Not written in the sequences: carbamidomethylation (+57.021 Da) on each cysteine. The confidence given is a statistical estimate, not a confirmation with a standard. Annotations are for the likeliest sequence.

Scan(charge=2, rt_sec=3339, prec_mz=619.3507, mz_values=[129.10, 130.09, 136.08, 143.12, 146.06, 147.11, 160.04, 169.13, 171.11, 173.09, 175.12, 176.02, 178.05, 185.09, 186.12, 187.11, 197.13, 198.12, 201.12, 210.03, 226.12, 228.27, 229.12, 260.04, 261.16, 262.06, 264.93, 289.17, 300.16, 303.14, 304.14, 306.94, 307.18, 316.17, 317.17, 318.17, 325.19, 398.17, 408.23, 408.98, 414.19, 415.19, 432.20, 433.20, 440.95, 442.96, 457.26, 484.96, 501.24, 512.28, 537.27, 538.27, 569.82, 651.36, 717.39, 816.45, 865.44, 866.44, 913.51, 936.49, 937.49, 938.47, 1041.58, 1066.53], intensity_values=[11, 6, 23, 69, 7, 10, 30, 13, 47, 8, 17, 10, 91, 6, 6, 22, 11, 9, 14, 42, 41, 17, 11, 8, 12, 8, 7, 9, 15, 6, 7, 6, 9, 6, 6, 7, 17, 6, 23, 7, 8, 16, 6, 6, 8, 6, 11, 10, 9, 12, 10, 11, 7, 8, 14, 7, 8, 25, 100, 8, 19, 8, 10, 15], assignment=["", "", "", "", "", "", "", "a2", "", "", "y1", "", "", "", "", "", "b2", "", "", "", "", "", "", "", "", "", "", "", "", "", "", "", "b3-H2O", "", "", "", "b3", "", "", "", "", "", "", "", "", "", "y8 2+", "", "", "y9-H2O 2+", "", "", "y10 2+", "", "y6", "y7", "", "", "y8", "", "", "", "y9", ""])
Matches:
  VPQPVQVTVDR (prob. 99%)
Modified residues: none
Monoisotopic mass: 1236.6826 Da
Bonds covered: 6 of 10
Observed mass: 1236.687 Da
Order not shown by the fragments: Q6-D10
Another precursor seems to contribute: AVEAGGTIEFGGK/2 at m/z 618.32, with y1 147.11, b2 171.11, y3 261.16, b3 300.16, y4 408.23, y5 537.27

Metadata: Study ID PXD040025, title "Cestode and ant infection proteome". The sample was obtained from Temnothorax nylanderi. Digestion protease: trypsin. Spectra from Q Exactive HF, fragmentation method HCD.